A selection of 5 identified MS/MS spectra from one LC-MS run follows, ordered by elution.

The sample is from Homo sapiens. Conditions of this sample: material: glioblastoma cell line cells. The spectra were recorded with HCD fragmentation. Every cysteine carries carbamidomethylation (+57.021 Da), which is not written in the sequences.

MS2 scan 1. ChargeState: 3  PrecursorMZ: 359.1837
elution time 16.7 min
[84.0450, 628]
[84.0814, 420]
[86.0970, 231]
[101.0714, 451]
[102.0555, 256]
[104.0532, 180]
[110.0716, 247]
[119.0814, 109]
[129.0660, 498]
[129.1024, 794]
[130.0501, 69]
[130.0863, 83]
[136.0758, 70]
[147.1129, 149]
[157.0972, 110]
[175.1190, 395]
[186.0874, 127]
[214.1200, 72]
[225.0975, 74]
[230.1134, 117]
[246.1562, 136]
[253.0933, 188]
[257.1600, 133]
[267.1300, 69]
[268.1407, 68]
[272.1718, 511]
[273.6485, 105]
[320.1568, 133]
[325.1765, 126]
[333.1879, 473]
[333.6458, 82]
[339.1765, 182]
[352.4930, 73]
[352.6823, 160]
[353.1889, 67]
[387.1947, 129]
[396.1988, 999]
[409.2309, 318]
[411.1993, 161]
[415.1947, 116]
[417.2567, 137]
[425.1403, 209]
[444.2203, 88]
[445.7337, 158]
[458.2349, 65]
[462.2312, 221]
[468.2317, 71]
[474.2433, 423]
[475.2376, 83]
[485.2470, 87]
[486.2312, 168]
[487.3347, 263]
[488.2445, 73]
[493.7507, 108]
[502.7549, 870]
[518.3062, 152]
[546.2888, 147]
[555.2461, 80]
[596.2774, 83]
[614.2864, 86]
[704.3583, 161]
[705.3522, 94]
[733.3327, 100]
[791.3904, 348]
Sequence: AGGVSGTHHPR
How sure: almost certain, 99%
Source protein: Microtubule-associated protein 1A (MAP1A, P78559)
Observed mass: 1074.529 Da
Fragment assignments: 101.07: a2, 110.07: immonium H, 129.07: b2, 129.10: int GV-CO, 157.10: int GV, 175.12: y1, 186.09: b3, 214.12: int GGV, 272.17: y2, 273.65: y4++, 352.68: y6++, 387.19: y7-H2O++, 396.20: y7++, 409.23: y3, 411.20: b6-H2O, 445.73: y8++, 474.24: y9++, 493.75: y10-H2O++, 502.75: y10++, 546.29: y4, 704.36: y6, 791.39: y7

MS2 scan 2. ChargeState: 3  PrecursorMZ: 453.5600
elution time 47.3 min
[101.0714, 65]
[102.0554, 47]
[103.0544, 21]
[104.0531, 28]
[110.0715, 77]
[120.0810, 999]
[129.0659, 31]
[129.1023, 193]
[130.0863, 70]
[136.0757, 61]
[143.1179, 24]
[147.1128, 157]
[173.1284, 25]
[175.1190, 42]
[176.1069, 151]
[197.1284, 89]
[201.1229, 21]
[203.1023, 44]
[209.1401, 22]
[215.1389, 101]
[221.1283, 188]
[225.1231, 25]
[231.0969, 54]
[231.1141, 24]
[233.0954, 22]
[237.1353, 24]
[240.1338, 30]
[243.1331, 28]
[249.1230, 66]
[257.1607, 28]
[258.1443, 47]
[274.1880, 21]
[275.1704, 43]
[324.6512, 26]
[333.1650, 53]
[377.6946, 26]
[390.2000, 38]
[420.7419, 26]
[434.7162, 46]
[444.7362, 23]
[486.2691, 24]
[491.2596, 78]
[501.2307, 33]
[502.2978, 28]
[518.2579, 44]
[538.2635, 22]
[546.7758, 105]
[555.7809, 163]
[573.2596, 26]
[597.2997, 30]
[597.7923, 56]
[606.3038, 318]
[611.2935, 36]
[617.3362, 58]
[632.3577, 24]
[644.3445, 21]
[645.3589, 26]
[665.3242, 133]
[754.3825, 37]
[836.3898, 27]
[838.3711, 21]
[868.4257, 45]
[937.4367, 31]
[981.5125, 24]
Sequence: FTELNHDQVQK
How sure: highly likely, 90%
Source protein: Hexokinase-2 (HK2, P52789)
Observed mass: 1357.658 Da
Fragment assignments: 101.07: immonium Q, 102.06: immonium E, 110.07: immonium H, 120.08: immonium F, 129.10: y1-H2O, 130.09: y1-NH3, 147.11: y1, 203.10: int TE-CO, 215.14: int EL-CO, 221.13: a2, 225.12: int EL-H2O, 231.10: int TE, 231.11: b2-H2O, 243.13: int EL, 249.12: b2, 257.16: y2-H2O, 258.14: y2-NH3, 275.17: y2, 377.69: y6++, 434.72: y7++, 502.30: y4, 546.78: y9-H2O++, 555.78: y9++, 597.30: y10-H2O++, 606.30: y10++, 754.38: y6, 868.43: y7, 981.51: y8

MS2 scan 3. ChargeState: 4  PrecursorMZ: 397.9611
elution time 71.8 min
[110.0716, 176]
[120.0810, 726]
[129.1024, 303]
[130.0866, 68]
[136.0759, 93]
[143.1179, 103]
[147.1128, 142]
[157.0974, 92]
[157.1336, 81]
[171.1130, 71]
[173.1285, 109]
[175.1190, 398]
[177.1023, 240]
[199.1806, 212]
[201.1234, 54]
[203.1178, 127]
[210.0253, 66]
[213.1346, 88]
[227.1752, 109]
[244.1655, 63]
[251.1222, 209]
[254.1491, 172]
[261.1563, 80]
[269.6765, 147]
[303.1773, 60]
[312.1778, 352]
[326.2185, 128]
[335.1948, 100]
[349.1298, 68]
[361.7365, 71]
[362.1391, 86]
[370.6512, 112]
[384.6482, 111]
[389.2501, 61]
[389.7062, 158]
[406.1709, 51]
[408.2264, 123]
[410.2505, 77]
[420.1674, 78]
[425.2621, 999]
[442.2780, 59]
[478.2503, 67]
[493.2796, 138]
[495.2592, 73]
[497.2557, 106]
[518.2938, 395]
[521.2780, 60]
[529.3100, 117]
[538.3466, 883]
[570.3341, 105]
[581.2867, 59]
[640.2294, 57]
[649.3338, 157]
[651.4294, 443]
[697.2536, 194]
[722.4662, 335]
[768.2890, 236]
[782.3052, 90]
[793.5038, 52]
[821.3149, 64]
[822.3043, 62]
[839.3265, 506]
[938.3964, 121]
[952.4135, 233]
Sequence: VGN[+0.9840]GHSNEAALILHR
How sure: highly likely, 85%
Alternatives: VGNGHSN[+0.9840]EAALILHR (less likely, 15%)
Source protein: Alpha-mannosidase 2 (MAN2A1, Q16706)
Observed mass: 1587.815 Da
Fragment assignments (top candidate): 110.07: immonium H, 129.10: a2, 157.10: b2, 175.12: y1, 199.18: int LI-CO, 213.13: y3++, 227.18: int LI, 269.68: y4++, 312.18: y2, 326.22: y5++, 361.74: y6++, 425.26: y3, 478.25: y13+++, 497.26: y14+++, 538.35: y4, 651.43: y5, 722.47: y6, 793.50: y7, 938.40: b10

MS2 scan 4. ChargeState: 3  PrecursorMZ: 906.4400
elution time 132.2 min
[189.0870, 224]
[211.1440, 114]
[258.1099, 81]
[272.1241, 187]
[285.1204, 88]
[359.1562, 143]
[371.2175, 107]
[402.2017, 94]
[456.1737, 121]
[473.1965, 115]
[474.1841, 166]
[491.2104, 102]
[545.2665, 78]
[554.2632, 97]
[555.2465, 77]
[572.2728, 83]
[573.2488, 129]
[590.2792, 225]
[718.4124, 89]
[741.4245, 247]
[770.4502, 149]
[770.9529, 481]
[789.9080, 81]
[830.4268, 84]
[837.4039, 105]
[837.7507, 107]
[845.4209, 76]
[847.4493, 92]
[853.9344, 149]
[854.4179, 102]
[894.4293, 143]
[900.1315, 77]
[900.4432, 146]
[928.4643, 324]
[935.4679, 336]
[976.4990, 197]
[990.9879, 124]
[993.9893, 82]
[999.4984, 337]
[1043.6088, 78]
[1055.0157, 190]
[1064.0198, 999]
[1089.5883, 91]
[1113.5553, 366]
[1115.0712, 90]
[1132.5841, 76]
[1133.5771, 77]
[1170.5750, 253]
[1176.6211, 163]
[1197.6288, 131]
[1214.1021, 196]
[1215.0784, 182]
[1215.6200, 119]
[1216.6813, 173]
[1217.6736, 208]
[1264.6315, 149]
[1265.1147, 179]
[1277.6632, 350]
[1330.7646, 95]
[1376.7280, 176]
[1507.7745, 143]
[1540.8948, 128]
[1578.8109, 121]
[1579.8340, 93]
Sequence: TSTSNVEQYQAMVTSLEESLNKEK via the M+1 peak
How sure: highly likely, 90%
Source protein: Nucleoprotein TPR (TPR, P12270)
Observed mass: 2716.298 Da (M+1 peak)
Fragment assignments: 189.09: b2, 258.11: int EQ, 272.12: b3-H2O, 359.16: b4-H2O, 402.20: int TSNV, 473.20: b5-H2O, 474.18: b5-NH3, 491.21: b5, 572.27: b6-H2O, 573.25: b6-NH3, 590.28: b6, 718.41: y6, 789.91: y14++, 830.43: y7-NH3, 845.42: y15-NH3++, 847.45: y7, 853.93: y15++, 935.47: y16++, 976.50: y8, 990.99: y17-NH3++, 999.50: y17++, 1055.02: y18-H2O++, 1064.02: y18++, 1089.59: y9, 1113.56: y19++, 1170.58: y20++, 1176.62: y10, 1214.10: y21++, 1277.66: y11, 1376.73: y12, 1507.77: y13, 1578.81: y14

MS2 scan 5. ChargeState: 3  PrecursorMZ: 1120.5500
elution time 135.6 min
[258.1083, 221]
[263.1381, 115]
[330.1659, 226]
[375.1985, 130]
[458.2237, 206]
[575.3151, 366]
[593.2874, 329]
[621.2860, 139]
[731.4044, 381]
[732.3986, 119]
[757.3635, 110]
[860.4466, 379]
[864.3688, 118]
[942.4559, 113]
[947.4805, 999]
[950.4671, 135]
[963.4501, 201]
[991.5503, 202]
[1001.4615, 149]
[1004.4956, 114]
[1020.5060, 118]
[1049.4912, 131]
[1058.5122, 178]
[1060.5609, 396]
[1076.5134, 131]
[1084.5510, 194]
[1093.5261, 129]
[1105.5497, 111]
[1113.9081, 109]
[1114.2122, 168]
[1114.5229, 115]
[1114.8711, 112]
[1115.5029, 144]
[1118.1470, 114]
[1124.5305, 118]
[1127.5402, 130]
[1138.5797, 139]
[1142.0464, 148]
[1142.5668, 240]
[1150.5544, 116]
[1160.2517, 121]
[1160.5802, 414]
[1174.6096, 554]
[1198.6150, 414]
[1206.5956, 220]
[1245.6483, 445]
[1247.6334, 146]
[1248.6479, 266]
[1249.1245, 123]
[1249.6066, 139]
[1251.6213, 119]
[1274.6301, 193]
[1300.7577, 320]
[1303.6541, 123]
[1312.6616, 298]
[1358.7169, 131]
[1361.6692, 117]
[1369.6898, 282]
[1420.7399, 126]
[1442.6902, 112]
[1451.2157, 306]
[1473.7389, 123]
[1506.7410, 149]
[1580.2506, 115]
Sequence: SLEQYDQVLDGAHGASLTDLANLSEGVSLAER via the M+1 peak
How sure: highly likely, 90%
Source protein: Epidermal growth factor receptor substrate 15-like 1 (EPS15L1, Q9UBC2)
Observed mass: 3358.628 Da (M+1 peak)
Fragment assignments: 258.11: int EQ, 330.17: b3, 375.20: y3, 458.22: b4, 575.32: y5, 621.29: b5, 731.40: y7, 757.36: b14++, 860.45: y8, 864.37: b7, 947.48: y9, 963.45: b8, 1020.51: y20++, 1058.51: b9-H2O, 1060.56: y10, 1076.51: b9, 1084.55: y22++, 1114.21: p-H2O+++, 1114.52: p-NH3+++, 1142.05: y23++, 1174.61: y11, 1198.62: y24++, 1206.60: b23++, 1245.65: y12, 1303.65: y26-NH3++, 1358.72: y13, 1369.69: y27++, 1442.69: y28-NH3++, 1451.22: y28++, 1473.74: y14, 1506.74: y29-NH3++